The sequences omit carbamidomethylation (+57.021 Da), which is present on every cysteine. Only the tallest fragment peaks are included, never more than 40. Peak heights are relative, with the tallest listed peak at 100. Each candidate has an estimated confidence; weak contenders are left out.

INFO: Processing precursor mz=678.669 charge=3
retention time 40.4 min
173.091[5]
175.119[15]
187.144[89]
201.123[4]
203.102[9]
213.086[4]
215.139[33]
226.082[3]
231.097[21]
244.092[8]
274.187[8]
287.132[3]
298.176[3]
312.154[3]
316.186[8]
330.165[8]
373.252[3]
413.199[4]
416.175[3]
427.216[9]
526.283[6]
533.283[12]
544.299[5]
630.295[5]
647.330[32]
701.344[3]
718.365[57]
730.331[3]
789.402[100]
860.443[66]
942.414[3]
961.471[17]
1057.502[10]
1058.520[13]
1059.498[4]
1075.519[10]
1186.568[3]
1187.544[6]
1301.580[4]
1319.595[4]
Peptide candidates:
1. TLTEVTANENTAAANCVVR, 99%
Elemental formula: C82H140N26O32S
Backbone bonds with an ion: 12 of 18
Assigned peaks:
175.119	y1
274.187	y2
373.252	y3
533.283	y4
647.330	y5
718.365	y6
789.402	y7
860.443	y8
1075.519	y10
215.139	b2
316.186	b3
544.299	b5
630.295	y5-NH3
701.344	y6-NH3
1186.568	y11-H2O
1187.544	y11-NH3
1301.580	y12-NH3
298.176	b3-H2O
427.216	b4-H2O
526.283	b5-H2O
187.144	a2
173.091	internal TA
201.123	internal VT
203.102	internal TE-CO
213.086	internal TE-H2O
226.082	internal NE-H2O
231.097	internal TE
244.092	internal NE
287.132	internal TAN
312.154	internal TEV-H2O
330.165	internal TEV
416.175	internal TANE

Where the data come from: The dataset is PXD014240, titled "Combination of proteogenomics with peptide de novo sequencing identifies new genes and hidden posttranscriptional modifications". Organism of origin: Sordaria macrospora. The sample: strain: R19027 (wild type); genotype: wild type; genome: PRJNA391581; material: mycelium; time: 7 days; medium: BMM liquid medium; method: trypsin digestion, pH 8. Digested with trypsin.